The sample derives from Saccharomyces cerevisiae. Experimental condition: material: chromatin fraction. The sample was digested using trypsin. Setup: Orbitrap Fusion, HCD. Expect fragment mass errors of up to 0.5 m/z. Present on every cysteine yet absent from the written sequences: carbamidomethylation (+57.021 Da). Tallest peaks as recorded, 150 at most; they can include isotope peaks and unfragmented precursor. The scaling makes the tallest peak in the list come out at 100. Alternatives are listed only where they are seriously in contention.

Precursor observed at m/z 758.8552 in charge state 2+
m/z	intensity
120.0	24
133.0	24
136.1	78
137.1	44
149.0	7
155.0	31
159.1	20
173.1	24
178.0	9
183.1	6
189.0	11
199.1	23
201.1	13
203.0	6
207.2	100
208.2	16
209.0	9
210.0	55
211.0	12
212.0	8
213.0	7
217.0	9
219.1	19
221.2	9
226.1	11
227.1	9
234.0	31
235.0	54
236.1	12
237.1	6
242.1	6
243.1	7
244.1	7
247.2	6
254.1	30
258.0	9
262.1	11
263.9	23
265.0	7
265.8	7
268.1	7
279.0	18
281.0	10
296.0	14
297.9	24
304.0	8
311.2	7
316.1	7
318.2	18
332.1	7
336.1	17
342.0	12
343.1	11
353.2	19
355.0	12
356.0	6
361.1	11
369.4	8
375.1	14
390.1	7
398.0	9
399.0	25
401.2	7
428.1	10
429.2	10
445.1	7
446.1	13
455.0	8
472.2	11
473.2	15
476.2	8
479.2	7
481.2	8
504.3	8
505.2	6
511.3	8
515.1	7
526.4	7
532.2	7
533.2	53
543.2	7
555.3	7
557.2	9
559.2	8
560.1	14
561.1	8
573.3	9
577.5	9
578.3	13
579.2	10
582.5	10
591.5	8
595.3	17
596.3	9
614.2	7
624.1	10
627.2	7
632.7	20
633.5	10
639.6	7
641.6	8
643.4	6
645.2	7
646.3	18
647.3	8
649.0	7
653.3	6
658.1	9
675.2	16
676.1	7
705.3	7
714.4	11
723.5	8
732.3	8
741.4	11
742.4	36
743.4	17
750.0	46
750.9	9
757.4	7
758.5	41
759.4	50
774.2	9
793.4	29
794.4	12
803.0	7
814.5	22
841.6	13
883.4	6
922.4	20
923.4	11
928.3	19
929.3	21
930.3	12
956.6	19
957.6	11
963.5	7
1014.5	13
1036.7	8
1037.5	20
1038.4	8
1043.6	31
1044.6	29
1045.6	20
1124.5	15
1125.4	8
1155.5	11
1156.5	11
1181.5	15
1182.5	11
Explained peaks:
* 120.0 = immonium F
* 136.1 = immonium Y
* 155.0 = y1
* 207.2 = a2
* 217.0 = b2-H2O
* 235.0 = b2
* 318.2 = y2
* 336.1 = b3
* 375.1 = b4-H2O
* 428.1 = y3-H2O
* 446.1 = y3
* 533.2 = y4
* 595.3 = b6
* 646.3 = y5
* 647.3 = y5 M+1
* 750.0 = prec-H2O²⁺
* 793.4 = y6
* 794.4 = y6 M+1
* 922.4 = y7
* 923.4 = y7 M+1
* 1037.5 = y8
* 1038.4 = y8 M+1
* 1124.5 = y9
* 1125.4 = y9 M+1
* 1181.5 = y10
* 1182.5 = y10 M+1
Best hit: AYTGSDEFLSQYK(+8)
Confidence: high
PTMs: a heavy SILAC label on K13 | Elemental formula: C62[13C]6H97N13[15N]2O24 | Precursor mass error: -0.9 ppm | Share of listed intensity explained: 29% | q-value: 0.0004 | Organism: Saccharomyces cerevisiae | Observed mass: 1515.696 Da | Residues the ladder does not order: A1-Y2